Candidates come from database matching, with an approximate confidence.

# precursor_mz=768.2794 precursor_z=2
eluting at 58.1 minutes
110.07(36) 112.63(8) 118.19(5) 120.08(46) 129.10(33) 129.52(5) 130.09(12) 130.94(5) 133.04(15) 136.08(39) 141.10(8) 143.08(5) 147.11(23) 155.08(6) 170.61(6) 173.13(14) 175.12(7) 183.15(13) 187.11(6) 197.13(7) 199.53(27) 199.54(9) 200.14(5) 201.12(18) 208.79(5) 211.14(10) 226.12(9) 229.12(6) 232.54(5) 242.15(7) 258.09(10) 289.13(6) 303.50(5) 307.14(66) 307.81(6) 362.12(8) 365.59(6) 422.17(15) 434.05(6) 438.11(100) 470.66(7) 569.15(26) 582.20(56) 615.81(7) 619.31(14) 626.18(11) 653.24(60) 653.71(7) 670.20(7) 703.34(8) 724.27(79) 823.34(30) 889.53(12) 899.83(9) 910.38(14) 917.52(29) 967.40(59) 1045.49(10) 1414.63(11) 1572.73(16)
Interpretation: C[Pyro-carbamidomethyl]YMMGSVAAC[Carbamidomethyl]DC[Carbamidomethyl]K, likely
Peak identities: 129.10: y1-H2O, 130.09: y1-NH3, 133.04: immonium C(cam), 136.08: immonium Y, 143.08: internal-AA, 147.11: y1, 187.11: internal-SV, 242.15: internal-VAA, 289.13: y2-H2O, 307.14: y2, 422.17: y3, 438.11: b3, 569.15: b4, 582.20: y4, 626.18: b5, 653.24: y5, 724.27: y6, 823.34: y7, 910.38: y8, 967.40: y9

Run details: Sample species: Schistosoma mansoni. The proteins were cleaved with trypsin.